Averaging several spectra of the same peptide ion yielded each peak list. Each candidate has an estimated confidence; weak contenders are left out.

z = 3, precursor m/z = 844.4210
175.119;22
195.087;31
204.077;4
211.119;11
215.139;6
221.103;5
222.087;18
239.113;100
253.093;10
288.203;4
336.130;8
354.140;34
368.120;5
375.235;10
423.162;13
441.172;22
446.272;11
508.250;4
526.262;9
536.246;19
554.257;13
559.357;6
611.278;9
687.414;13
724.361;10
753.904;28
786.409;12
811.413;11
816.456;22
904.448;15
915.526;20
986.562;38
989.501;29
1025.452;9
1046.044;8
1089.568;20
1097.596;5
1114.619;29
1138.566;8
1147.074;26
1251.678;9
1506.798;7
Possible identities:
1) THDSIGLGEDGPTHQAVEQLASLR: 99%
Bond coverage: 19 of 23; From protein: Transketolase 2 (tktB, P33570); Protein positions: 459-482; Species: Escherichia coli; Residues the ladder does not order: T1-H2, G8-E9, G11-T13
Interpreted peaks: 239.113 b2, 986.562 y9, 354.140 b3, 989.501 y19^2, 1114.619 y10, 753.904 y14^2, 1147.074 y22^2, 441.172 b4, 816.456 y7, 175.119 y1, 915.526 y8, 1089.568 y21^2, 536.246 b5-18, 904.448 y17^2, 687.414 y6, 423.162 b4-18, 554.257 b5, 811.413 y15^2, 211.119 a2, 446.272 y4, 375.235 y3, 253.093 internal-HD, 724.361 b7, 611.278 b6, 1025.452 b10, 526.262 a5, 1251.678 y11, 1138.566 y22-17^2, 1046.044 y20^2, 336.130 b3-18, 1506.798 y14, 559.357 y5, 221.103 b2-18, 1097.596 y10-17, 288.203 y2

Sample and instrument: The biological material was derived from Escherichia coli. Method used for fragmentation: HCD.